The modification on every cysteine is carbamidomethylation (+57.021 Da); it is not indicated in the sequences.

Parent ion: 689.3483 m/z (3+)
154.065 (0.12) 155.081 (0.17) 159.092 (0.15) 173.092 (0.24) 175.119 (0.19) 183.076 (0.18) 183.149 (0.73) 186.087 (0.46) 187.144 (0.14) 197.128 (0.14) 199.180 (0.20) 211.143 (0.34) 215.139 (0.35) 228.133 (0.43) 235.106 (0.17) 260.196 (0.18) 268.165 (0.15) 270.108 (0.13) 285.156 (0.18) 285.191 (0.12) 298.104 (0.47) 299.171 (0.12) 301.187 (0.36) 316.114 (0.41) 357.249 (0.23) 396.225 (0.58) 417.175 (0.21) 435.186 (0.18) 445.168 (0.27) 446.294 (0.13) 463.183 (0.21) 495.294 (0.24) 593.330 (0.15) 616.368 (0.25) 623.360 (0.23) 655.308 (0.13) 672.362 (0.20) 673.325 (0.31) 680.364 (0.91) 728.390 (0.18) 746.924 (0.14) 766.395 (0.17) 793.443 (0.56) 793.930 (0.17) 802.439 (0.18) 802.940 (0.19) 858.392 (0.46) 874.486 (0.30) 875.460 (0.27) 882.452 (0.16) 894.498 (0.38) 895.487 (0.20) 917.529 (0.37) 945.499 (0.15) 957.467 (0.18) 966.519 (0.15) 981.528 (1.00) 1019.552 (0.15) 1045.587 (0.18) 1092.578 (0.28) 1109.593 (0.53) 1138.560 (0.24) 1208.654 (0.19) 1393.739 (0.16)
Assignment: EADFPIGQVQSTLSM[Oxidation]SVIK
Certainty: fairly high, 90%
Molecular formula: C90H148N22O31S | Precursor mass error: -8.3 ppm | Explained intensity: 70% | Cleavages seen: 12 of 18 | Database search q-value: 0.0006 | Measured neutral mass: 2065.023 Da | Residues the ladder does not order: E1-D3, P5-I6, G7-Q8, S16-V17, I18-K19
Fragment assignments:
154.065 (0.12)[n/a] 155.081 (0.17)[n/a] 159.092 (0.15)[n/a] 173.092 (0.24)[a2] 175.119 (0.19)[n/a] 183.076 (0.18)[b2-H2O] 183.149 (0.73)[internal-PI-CO] 186.087 (0.46)[internal-GQ] 187.144 (0.14)[n/a] 197.128 (0.14)[n/a] 199.180 (0.20)[n/a] 211.143 (0.34)[internal-PI] 215.139 (0.35)[y4-NH3 2+] 228.133 (0.43)[internal-QV] 235.106 (0.17)[n/a] 260.196 (0.18)[y2] 268.165 (0.15)[internal-PIG] 270.108 (0.13)[n/a] 285.156 (0.18)[internal-GQV] 285.191 (0.12)[n/a] 298.104 (0.47)[b3-H2O] 299.171 (0.12)[internal-IGQ] 301.187 (0.36)[n/a] 316.114 (0.41)[b3] 357.249 (0.23)[n/a] 396.225 (0.58)[internal-PIGQ] 417.175 (0.21)[n/a] 435.186 (0.18)[a4] 445.168 (0.27)[b4-H2O] 446.294 (0.13)[y4] 463.183 (0.21)[b4] 495.294 (0.24)[internal-PIGQV] 593.330 (0.15)[y5] 616.368 (0.25)[y6-CH4SO] 623.360 (0.23)[n/a] 655.308 (0.13)[b6-H2O] 672.362 (0.20)[n/a] 673.325 (0.31)[b6] 680.364 (0.91)[y6] 728.390 (0.18)[n/a] 746.924 (0.14)[n/a] 766.395 (0.17)[n/a] 793.443 (0.56)[y7] 793.930 (0.17)[y15-NH3 2+] 802.439 (0.18)[y15 2+] 802.940 (0.19)[y15 2+ M+1] 858.392 (0.46)[b8] 874.486 (0.30)[n/a] 875.460 (0.27)[n/a] 882.452 (0.16)[n/a] 894.498 (0.38)[y8] 895.487 (0.20)[n/a] 917.529 (0.37)[y9-CH4SO] 945.499 (0.15)[n/a] 957.467 (0.18)[b9] 966.519 (0.15)[n/a] 981.528 (1.00)[y9] 1019.552 (0.15)[n/a] 1045.587 (0.18)[y10-CH4SO] 1092.578 (0.28)[n/a] 1109.593 (0.53)[y10] 1138.560 (0.24)[n/a] 1208.654 (0.19)[y11] 1393.739 (0.16)[y13]

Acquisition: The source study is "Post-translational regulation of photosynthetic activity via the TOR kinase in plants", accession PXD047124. The sample analysed here came from Nicotiana benthamiana. Sample details: material: leaf; treatment: biotin labelling; extract: streptavidin enrichment of biotinylated proteins. Proteolytic enzyme: trypsin. Acquisition details: instrument Q Exactive, fragmentation HCD.